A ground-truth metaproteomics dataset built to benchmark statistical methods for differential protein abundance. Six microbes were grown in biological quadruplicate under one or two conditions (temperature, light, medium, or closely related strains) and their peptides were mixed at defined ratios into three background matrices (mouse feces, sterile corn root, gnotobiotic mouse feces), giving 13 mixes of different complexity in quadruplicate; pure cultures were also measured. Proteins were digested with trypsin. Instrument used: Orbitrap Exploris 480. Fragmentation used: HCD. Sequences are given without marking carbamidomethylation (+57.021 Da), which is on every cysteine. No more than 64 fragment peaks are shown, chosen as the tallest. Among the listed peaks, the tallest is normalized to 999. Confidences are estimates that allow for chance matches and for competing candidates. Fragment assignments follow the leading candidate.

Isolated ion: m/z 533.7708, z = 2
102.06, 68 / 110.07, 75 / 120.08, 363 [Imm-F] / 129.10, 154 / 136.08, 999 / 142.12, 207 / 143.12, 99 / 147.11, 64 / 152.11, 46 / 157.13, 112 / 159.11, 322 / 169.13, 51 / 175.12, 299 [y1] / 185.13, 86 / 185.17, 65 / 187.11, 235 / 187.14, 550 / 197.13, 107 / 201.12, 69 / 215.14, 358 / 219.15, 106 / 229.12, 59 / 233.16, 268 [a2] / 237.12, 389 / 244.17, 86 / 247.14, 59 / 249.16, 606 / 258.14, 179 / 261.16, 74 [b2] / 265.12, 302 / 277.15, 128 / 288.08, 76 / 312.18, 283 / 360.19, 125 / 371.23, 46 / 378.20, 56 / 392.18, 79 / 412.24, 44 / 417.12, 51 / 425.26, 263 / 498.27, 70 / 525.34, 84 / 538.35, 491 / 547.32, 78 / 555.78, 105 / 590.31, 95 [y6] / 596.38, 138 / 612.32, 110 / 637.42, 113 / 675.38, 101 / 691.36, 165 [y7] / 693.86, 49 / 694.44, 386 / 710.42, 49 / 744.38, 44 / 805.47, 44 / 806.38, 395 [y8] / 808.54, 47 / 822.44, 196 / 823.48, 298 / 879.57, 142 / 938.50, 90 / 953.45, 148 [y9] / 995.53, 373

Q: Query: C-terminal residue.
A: R, that is, arginine.

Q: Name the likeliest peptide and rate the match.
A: IFDTGGMLGR 99%
Probable second peptide in the scan: ITYIDGDEGVLLHR, 3+, precursor 534.28. Ions: b2 = 215.14, y2 = 312.18, b3 = 378.20, y3 = 425.26, y4 = 538.35, y6 = 694.44, y7 = 823.48, y8 = 938.50, y9 = 995.53